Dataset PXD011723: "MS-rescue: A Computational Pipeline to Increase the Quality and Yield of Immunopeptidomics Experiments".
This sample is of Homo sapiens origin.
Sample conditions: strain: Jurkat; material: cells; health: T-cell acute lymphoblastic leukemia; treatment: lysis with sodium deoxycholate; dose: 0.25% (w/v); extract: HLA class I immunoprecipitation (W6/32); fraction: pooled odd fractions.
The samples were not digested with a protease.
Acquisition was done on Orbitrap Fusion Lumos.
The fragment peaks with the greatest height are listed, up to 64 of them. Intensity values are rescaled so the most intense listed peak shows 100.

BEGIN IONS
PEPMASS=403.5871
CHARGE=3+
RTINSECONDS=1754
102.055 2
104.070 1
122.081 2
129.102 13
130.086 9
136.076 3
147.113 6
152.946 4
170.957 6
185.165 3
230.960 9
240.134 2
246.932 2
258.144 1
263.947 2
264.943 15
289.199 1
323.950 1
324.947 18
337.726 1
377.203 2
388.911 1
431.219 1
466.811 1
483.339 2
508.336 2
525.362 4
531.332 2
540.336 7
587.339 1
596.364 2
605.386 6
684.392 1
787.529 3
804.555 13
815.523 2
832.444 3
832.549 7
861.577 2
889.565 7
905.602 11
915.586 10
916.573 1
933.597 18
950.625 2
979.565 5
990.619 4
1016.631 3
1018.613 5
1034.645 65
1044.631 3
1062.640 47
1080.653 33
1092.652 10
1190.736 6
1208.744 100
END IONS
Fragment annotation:
ion	m/z
y(1) +K	147.11
y(3) +TE	377.20
y(5) +PL	587.34
y(6) +P	684.39
b(4)	525.36
b(7) +PPL	832.55
b(8) +T	933.60
b(9) +E	1062.64
y(1)-H2O	129.10
y(1)-NH3	130.09
y(2)-H2O	258.14
y(8)-NH3	979.57
y(9)-NH3	1092.65
b(4)-NH3	508.34
b(5)-NH3	605.39
b(7)-NH3	815.52
b(8)-H2O	915.59
b(8)-NH3	916.57
b(9)-H2O	1044.63
a(2)	185.17
a(7)	804.56
a(8)	905.60
a(9)	1034.65
p	1208.74
immonium E	102.06
Peptide matches: {"VIRRPPLTEK": "99%"}
PTMs: none; Matched intensity: 69%; From protein: TRAF3-interacting protein 1 (TRAF3IP1, Q8TDR0); Measured neutral mass: 1207.739 Da